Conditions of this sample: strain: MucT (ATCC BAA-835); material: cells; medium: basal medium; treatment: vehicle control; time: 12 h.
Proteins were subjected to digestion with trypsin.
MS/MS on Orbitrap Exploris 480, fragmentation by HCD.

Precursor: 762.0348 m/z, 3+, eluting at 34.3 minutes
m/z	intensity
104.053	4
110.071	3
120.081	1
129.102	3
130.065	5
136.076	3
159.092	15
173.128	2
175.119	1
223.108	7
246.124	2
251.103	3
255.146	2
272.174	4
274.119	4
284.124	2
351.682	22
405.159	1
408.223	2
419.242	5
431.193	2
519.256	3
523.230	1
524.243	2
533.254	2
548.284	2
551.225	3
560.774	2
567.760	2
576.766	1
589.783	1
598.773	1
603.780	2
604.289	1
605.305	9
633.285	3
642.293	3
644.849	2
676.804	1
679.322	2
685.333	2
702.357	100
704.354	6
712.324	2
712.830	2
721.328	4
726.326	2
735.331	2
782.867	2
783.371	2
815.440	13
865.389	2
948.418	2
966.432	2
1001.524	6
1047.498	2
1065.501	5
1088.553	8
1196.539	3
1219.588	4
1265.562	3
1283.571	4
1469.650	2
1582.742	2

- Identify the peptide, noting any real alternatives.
  #1 SYYHKGETVMSWLPGEFPR | 0.99

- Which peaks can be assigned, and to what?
  175.119 (y(1)); 272.174 (y(2)); 419.242 (y(3)); 548.284 (y(4)); 605.305 (y(5)); 702.357 (y(6)); 351.682 (y(6) 2+); 815.440 (y(7)); 408.223 (y(7) 2+); 1001.524 (y(8)); 1088.553 (y(9)); 1219.588 (y(10)); 251.103 (b(2)); 551.225 (b(4)); 679.322 (b(5)); 865.389 (b(7)); 966.432 (b(8)); 1065.501 (b(9)); 533.254 (b(9) 2+); 1196.539 (b(10)); 598.773 (b(10) 2+); 1283.571 (b(11)); 642.293 (b(11) 2+); 1469.650 (b(12)); 735.331 (b(12) 2+); 1582.742 (b(13)); 255.146 (y(2)-NH3); 685.333 (y(6)-NH3); 948.418 (b(8)-H2O); 1047.498 (b(9)-H2O); 524.243 (b(9)-H2O 2+); 1265.562 (b(11)-H2O); 633.285 (b(11)-H2O 2+); 726.326 (b(12)-H2O 2+); 782.867 (b(13)-H2O 2+); 223.108 (a(2)); 523.230 (a(4)); 246.124 (internal-SW-CO); 274.119 (internal-SW); 284.124 (internal-PGE); 405.159 (internal-MSW); 431.193 (internal-PGEF); 104.053 (imm. M); 110.071 (imm. H); 120.081 (imm. F); 136.076 (imm. Y); 159.092 (imm. W); 783.371 (b(13)-H2O 2+ M+1)

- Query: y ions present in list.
  y1, y2, y3, y4, y5, y6, y7, y8, y9 and y10.